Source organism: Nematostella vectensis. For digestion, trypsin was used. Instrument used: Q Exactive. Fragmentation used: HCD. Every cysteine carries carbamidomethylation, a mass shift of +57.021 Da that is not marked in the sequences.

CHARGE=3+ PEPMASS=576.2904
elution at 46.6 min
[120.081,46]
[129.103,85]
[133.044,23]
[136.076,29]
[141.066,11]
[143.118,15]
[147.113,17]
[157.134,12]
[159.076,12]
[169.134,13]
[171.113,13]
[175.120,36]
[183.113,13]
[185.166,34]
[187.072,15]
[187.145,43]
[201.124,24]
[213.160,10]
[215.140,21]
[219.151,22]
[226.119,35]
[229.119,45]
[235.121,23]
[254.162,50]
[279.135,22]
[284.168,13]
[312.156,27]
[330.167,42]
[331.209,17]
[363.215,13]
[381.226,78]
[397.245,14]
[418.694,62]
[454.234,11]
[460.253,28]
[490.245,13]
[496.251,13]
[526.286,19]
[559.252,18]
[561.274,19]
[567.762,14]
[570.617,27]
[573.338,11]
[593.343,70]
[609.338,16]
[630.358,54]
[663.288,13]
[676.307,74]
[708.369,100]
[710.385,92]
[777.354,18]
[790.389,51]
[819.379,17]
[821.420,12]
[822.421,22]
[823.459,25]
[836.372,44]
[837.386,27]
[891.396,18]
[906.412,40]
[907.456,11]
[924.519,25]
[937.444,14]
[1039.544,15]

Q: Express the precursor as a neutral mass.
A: 1725.849 Da, obtained as 3 × (m/z − 1.00728).

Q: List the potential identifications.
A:
#1 RFDAADTNKDGFLTR (prob. 99%)

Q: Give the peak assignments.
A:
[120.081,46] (imm. F)
[129.103,85] (n/a)
[133.044,23] (n/a)
[136.076,29] (n/a)
[141.066,11] (n/a)
[143.118,15] (n/a)
[147.113,17] (n/a)
[157.134,12] (n/a)
[159.076,12] (n/a)
[169.134,13] (n/a)
[171.113,13] (n/a)
[175.120,36] (y1)
[183.113,13] (n/a)
[185.166,34] (n/a)
[187.072,15] (n/a)
[187.145,43] (n/a)
[201.124,24] (n/a)
[213.160,10] (n/a)
[215.140,21] (n/a)
[219.151,22] (n/a)
[226.119,35] (n/a)
[229.119,45] (n/a)
[235.121,23] (n/a)
[254.162,50] (n/a)
[279.135,22] (n/a)
[284.168,13] (n/a)
[312.156,27] (n/a)
[330.167,42] (n/a)
[331.209,17] (n/a)
[363.215,13] (n/a)
[381.226,78] (n/a)
[397.245,14] (n/a)
[418.694,62] (n/a)
[454.234,11] (n/a)
[460.253,28] (n/a)
[490.245,13] (b4)
[496.251,13] (n/a)
[526.286,19] (y9++)
[559.252,18] (b10-NH3++)
[561.274,19] (b5)
[567.762,14] (b10++)
[570.617,27] (precursor-NH3+++)
[573.338,11] (n/a)
[593.343,70] (y5)
[609.338,16] (n/a)
[630.358,54] (n/a)
[663.288,13] (n/a)
[676.307,74] (b6)
[708.369,100] (y6)
[710.385,92] (n/a)
[777.354,18] (b7)
[790.389,51] (n/a)
[819.379,17] (n/a)
[821.420,12] (n/a)
[822.421,22] (n/a)
[823.459,25] (n/a)
[836.372,44] (n/a)
[837.386,27] (n/a)
[891.396,18] (b8)
[906.412,40] (n/a)
[907.456,11] (n/a)
[924.519,25] (n/a)
[937.444,14] (n/a)
[1039.544,15] (n/a)